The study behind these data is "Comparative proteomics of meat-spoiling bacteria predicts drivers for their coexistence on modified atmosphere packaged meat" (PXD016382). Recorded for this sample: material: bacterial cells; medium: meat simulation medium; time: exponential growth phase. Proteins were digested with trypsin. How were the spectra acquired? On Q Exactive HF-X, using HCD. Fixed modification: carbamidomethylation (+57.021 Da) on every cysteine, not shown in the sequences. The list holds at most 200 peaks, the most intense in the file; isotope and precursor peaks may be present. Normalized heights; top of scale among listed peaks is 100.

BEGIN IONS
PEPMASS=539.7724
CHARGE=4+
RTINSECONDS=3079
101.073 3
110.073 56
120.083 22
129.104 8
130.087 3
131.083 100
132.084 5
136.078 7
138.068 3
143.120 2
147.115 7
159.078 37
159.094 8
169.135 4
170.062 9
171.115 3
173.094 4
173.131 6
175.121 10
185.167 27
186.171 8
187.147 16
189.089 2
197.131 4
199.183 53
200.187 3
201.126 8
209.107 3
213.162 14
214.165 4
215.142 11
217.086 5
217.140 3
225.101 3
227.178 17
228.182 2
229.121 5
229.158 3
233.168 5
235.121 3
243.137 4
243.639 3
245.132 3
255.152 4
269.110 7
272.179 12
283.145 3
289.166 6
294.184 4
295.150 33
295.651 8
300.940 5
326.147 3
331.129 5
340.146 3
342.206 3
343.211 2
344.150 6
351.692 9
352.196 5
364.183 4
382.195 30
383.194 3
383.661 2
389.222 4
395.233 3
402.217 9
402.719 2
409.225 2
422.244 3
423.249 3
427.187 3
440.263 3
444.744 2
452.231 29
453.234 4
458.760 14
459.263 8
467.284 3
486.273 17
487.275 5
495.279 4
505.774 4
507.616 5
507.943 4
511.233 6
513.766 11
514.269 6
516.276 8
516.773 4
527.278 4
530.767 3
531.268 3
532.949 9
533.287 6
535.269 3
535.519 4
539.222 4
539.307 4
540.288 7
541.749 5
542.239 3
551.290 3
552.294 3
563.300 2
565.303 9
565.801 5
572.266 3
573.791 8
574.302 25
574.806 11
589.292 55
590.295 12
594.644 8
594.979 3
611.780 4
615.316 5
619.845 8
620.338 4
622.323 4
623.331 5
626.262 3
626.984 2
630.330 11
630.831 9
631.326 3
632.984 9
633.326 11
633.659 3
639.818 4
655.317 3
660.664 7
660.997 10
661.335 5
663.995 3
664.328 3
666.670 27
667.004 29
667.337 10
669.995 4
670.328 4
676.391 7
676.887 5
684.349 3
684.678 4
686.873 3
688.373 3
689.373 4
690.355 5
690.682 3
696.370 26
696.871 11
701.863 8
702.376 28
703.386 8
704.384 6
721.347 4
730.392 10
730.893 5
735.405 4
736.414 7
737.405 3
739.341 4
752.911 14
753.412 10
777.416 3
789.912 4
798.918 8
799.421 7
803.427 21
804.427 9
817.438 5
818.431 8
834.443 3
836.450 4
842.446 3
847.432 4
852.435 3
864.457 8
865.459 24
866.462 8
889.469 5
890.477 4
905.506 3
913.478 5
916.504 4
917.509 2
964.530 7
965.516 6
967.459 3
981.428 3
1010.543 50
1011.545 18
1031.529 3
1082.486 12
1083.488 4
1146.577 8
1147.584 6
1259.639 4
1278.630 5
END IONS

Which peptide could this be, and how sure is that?
SATDNAHSIIDDLTIHYNR
Conf.: very high
Competing matches: n/a

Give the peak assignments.
y1 +R = 175.121; y2 +N = 289.166; y3 +Y = 452.231; y4 +H = 589.292; y4^2+ = 295.150; y5 +I = 702.376; y5^2+ = 351.692; y6 +T = 803.427; y6^2+ = 402.217; y7 +L = 916.504; y7^2+ = 458.760; y8^2+ +D = 516.276; y9 +D = 1146.577; y9^2+ = 573.791; y10^2+ +I = 630.330; y11^2+ +I = 686.873; y12^2+ +S = 730.392; y13^2+ +H = 798.918; y13^3+ = 532.949; y14^2+ +A = 834.443; y15^3+ +N = 594.644; y16^3+ +D = 632.984; y17^3+ +T = 666.670; y18^3+ +A = 690.355; b2 +SA = 159.078; y4-17 = 572.266; y13-18^2+ = 789.912; b7-18^2+ = 340.146; b8-18^2+ = 383.661; b12-18^2+ = 611.780; a2 = 131.083; precursor-18^4+ = 535.269; precursor-17^4+ = 535.519; internal AT = 173.094; internal SI-28 = 173.131; internal LT-28 = 187.147; internal TD-28 = 189.089; internal LT-18 = 197.131; internal II-28 = 199.183; internal SI = 201.126; internal AH = 209.107; internal LT = 215.142; internal TD = 217.086; internal HS = 225.101; internal II = 227.178; internal ID = 229.121; internal TDN = 331.129; internal IDD = 344.150; internal AHSI = 409.225; imm(H) = 110.073; imm(Y) = 136.078; internal II-28 isotope = 200.187; internal II isotope = 228.182; y4^2+ isotope = 295.651; y5^2+ isotope = 352.196; y6^2+ isotope = 402.719; y3 isotope = 453.234; y7^2+ isotope = 459.263; y8^2+ isotope = 516.773; y13^3+ isotope = 533.287; y4 isotope = 590.295; y15^3+ isotope = 594.979; y10^2+ isotope = 630.831; y17^3+ isotope = 667.004; y17^3+ 2nd isotope = 667.337; y12^2+ isotope = 730.893; y13^2+ isotope = 799.421; y6 isotope = 804.427; y7 isotope = 917.509; y9 isotope = 1147.584
Apparently also in the isolation window: IVELAEGFAK, charge 2, m/z 538.81; its peaks: y1 = 147.115; b2 = 213.162; b3 = 342.206; y4 = 422.244; y5 = 551.290; y6 = 622.323; y8 = 864.457